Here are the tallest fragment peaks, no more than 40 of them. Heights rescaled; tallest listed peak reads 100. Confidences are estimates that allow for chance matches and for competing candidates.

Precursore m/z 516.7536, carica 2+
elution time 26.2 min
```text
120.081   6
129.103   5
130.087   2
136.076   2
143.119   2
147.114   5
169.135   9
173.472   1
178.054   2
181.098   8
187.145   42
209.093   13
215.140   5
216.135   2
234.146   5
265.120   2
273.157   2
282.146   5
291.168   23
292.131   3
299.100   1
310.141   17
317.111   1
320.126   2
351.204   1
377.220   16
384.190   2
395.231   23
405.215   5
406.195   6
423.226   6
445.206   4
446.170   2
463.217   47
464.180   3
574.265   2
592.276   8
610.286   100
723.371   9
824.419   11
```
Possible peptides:
#1 (pyro)-QPTIFGDGSK (almost certain, 99%)
PTMs: cyclisation to pyroglutamate on the N-terminus
Precursor mass error: +0.3 ppm
Intensity explained: 89%
Bonds covered: 8 of 9
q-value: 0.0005
Protein: Putative UDP-glucose 4-epimerase (RmlB, Q1Q482)
Precursor neutral mass: 1031.493 Da
Order not fixed by the main ion series: Q1-P2
Interpreted peaks: y6 610.286, y5 463.217, internal TI-CO 187.145, a4 395.231, y3 291.168, b3 310.141, b2 209.093, y8 824.419, y7 723.371, a2 181.098, y6-H2O 592.276, b4 423.226, Imm-F 120.081, y4 406.195, a3 282.146, y1-H2O 129.103, y1 147.114, y2 234.146, b4-H2O 405.215, internal TI 215.140, y5-H2O 445.206, b3-H2O 292.131, internal FGD 320.126, y3-H2O 273.157, y1-NH3 130.087, y2-H2O 216.135, internal GDGS 317.111

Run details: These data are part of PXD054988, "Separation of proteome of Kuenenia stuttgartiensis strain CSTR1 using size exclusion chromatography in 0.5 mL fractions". Organism: Candidatus Kuenenia stuttgartensis. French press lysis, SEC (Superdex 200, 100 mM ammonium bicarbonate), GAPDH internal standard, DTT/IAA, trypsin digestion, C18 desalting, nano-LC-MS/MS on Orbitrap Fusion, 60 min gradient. The sample: run type: fraction series; strain: CSTR1; material: cell extract; extract: size exclusion fraction F17 (0.5 mL); fraction: F17. Digestion was done with trypsin. The instrument was Orbitrap Fusion, and the fragmentation method was HCD.